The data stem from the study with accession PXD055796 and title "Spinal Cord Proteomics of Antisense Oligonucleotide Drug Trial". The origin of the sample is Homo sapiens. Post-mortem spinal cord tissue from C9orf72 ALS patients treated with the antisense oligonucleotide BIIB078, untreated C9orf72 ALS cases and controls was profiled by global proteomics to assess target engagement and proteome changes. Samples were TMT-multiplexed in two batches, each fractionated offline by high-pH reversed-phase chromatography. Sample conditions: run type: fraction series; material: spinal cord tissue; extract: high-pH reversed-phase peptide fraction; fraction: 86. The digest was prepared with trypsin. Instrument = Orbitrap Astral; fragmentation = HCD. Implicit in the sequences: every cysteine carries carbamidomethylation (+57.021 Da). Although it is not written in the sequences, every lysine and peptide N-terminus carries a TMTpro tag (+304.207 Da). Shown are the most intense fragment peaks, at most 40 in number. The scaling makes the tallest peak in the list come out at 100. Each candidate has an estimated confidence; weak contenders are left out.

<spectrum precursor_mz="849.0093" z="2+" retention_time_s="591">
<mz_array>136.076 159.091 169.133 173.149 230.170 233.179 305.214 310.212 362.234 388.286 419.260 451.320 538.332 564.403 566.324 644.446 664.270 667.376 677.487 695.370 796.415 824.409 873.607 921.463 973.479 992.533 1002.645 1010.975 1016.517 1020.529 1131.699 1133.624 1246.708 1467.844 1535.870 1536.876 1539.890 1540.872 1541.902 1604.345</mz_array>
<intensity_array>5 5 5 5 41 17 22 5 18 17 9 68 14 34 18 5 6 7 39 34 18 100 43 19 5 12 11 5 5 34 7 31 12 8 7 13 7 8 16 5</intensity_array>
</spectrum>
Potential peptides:
1. GGFEEPVLLK: 99%
Modifications: only the fixed ones; Elemental formula: C67[13C]14H131N13[15N]4O21; Precursor mass error: -0.9 ppm; Share of listed intensity explained: 75%; Bond coverage: 9 of 9
Explained peaks: {"y1 +K": 451.32, "y2 +L": 564.40, "y3 +L": 677.49, "y5 +PV": 873.61, "y6 +E": 1002.65, "y7 +E": 1131.70, "b1 +G": 362.23, "b2 +G": 419.26, "b3 +F": 566.32, "b4 +E": 695.37, "b5 +E": 824.41, "b6 +P": 921.46, "b7 +V": 1020.53, "b8 +L": 1133.62, "b9 +L": 1246.71, "a3": 538.33, "a4": 667.38, "a5": 796.42, "a7": 992.53, "internal PVL": 310.21, "whole tag": 305.21}